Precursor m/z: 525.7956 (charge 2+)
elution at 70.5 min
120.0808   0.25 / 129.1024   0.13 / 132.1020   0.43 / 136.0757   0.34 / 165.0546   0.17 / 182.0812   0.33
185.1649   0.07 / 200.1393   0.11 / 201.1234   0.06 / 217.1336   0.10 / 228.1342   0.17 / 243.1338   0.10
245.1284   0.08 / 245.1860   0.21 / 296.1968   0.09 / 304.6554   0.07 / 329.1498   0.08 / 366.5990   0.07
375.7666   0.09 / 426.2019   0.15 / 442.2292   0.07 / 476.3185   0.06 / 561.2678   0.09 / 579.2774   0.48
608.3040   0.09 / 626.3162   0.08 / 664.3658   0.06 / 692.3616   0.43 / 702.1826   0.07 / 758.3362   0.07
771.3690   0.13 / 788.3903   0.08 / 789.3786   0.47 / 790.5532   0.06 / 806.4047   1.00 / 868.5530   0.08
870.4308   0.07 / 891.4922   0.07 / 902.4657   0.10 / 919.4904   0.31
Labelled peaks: {"132.1020": "y1", "136.0757": "imm. Y", "200.1393": "internal LN-CO", "228.1342": "internal LN", "245.1860": "y2", "561.2678": "b5-H2O", "579.2774": "b5", "664.3658": "a6", "692.3616": "b6", "788.3903": "b7-H2O", "789.3786": "b7-NH3", "806.4047": "b7", "891.4922": "a8", "902.4657": "b8-NH3", "919.4904": "b8"}
Shortlist:
#1 KYDTALNLL, 99%
Molecular formula: C48H79N11O15; Theoretical neutral mass: 1049.5757 Da; Precursor error: +0.9 ppm; Bonds covered: 4 of 8; Protein's organism: Homo sapiens; Precursor neutral mass: 1049.577 Da

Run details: Source organism: Homo sapiens. Experimental condition: extract: HLA-I bound peptides (immunoprecipitation). The peptides went into the measurement without being digested by a protease. MS2 spectra: HCD, acquired on Orbitrap Fusion Lumos.